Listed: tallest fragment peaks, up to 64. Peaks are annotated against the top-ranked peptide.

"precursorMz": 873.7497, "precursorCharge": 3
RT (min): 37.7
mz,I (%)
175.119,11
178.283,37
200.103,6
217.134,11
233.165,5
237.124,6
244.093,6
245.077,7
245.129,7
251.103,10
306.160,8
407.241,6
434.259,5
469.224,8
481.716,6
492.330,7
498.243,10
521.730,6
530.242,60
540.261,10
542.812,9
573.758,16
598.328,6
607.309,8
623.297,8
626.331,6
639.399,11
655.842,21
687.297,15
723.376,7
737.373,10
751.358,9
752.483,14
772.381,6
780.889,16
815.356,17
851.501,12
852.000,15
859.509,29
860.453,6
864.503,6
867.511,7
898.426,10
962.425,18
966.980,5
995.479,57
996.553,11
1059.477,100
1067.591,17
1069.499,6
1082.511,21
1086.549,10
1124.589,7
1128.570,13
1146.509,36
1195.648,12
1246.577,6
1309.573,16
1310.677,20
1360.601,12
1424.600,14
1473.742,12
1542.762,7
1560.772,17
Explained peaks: 175.119 = y1+ | 306.160 = y2+ | 469.224 = y3+ | 540.261 = y4+ | 687.297 = y5+ | 815.356 = y6+ | 962.425 = y7+ | 481.716 = y7++ | 1059.477 = y8+ | 530.242 = y8++ | 1146.509 = y9+ | 573.758 = y9++ | 1309.573 = y10+ | 1424.600 = y11+ | 492.330 = b4+ | 639.399 = b5+ | 752.483 = b6+ | 867.511 = b7+ | 434.259 = b7++ | 996.553 = b8+ | 1067.591 = b9+ | 1195.648 = b10+ | 598.328 = b10++ | 1310.677 = b11+ | 655.842 = b11++ | 1473.742 = b12+ | 737.373 = b12++ | 1560.772 = b13+ | 780.889 = b13++ | 966.980 = b16++ | 623.297 = y5-CH4SO+ | 751.358 = y6-CH4SO+ | 898.426 = y7-CH4SO+ | 995.479 = y8-CH4SO+ | 498.243 = y8-CH4SO++ | 521.730 = y8-NH3++ | 1082.511 = y9-CH4SO+ | 1360.601 = y11-CH4SO+ | 1542.762 = b13-H2O+ | 772.381 = b13-NH3++ | 200.103 = internal AQ | 217.134 = internal PF-CO | 244.093 = internal QD | 245.077 = internal DE | 245.129 = internal PF | 251.103 = internal YS
Best match: IKHLFIDEAQDYSPFQM(ox)AYMR
Chance of being right: 99%

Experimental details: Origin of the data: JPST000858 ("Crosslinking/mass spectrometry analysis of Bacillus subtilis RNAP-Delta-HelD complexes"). The sample: organism: Bacillus subtilis; material: purified RNA polymerase complex; genotype: RNAP from helD and rpoE (delta) deletion strain; treatment: HelD added; extract: SEC-enriched crosslinked peptides; fraction: SEC fraction 6. Proteolytic enzyme: trypsin. Instrument used: Orbitrap Fusion Lumos.